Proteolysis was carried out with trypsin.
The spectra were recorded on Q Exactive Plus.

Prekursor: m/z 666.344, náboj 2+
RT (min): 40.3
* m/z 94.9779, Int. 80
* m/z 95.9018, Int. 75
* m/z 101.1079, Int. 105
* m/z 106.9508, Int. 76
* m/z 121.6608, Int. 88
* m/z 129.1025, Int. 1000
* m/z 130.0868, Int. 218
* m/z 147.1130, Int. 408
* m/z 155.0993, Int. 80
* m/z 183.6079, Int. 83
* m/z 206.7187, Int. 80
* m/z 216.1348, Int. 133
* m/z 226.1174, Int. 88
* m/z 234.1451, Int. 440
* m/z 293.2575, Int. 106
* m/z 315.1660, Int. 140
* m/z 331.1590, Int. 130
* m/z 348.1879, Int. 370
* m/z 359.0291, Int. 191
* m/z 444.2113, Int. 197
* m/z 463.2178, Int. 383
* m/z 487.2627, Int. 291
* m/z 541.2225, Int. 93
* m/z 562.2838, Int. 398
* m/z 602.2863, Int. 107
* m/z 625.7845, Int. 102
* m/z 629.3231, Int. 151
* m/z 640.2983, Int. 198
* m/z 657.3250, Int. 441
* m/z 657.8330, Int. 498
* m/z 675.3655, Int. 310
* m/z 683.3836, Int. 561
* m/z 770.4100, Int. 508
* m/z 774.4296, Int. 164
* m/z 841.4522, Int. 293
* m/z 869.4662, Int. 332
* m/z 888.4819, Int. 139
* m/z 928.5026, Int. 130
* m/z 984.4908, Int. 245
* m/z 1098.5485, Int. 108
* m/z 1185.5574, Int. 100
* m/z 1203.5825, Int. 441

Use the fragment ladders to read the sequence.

Precursor (2+) at m/z 666.344: neutral mass 1330.673 Da.

We read the y series from the C-terminus, starting from water plus a proton (19.018):
y1 147.1130: +128.0952 = K
y2 234.1451: +87.0321 = S
y3 348.1879: +114.0428 = N
y4 463.2178: +115.0299 = D
y5 562.2838: +99.0660 = V
y6 675.3655: +113.0817 = L/I
y7 774.4296: +99.0641 = V
y8 888.4819: +114.0523 = N
y 1203.5825: +315.1006 = an open gap
Between the last y ion and the whole peptide (MH+): 128.10 = K

b series (read from the N-terminus; start 1.007, a proton):
b 315.1660: +314.1587 = maybe K + W; order not shown
b 444.2113: +129.0453 = E
b 657.3250: +213.1137 = maybe G + R, or N + V; order not shown
b 770.4100: +113.0850 = L/I
b 869.4662: +99.0562 = V
b 984.4908: +115.0246 = D
b 1098.5485: +114.0577 = N
Gap between the last b ion and the whole peptide (MH+, less water): 215.12 = maybe K + S; order not shown

Given the precursor mass, the b ion at 315.1660 and the y ion at 1203.5825 break bonds that are 186.06 apart: maybe W, or A + D, or E + G; order not shown

What the steps support is K{186.06}ENVLVDNSK; they leave the rest open. L stands for leucine or isoleucine, which have the same mass.

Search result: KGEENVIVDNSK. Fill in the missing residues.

186.06 = GE (calculated 186.064)
Whole peptide: calculated 1330.673 Da, measured 1330.673.

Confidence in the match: 0.99
Fragment ions:
101.1079: a1
129.1025: y1-H2O
130.0868: y1-NH3
147.1130: y1
216.1348: y2-H2O
234.1451: y2
315.1660: b3
331.1590: y3-NH3
348.1879: y3
444.2113: b4
463.2178: y4
541.2225: b5-NH3
562.2838: y5
602.2863: y11 2+
629.3231: a6
640.2983: b6-NH3
657.3250: b6
657.8330: precursor-NH3 2+
675.3655: y6
770.4100: b7
774.4296: y7
869.4662: b8
888.4819: y8
984.4908: b9
1098.5485: b10
1185.5574: b11
1203.5825: y11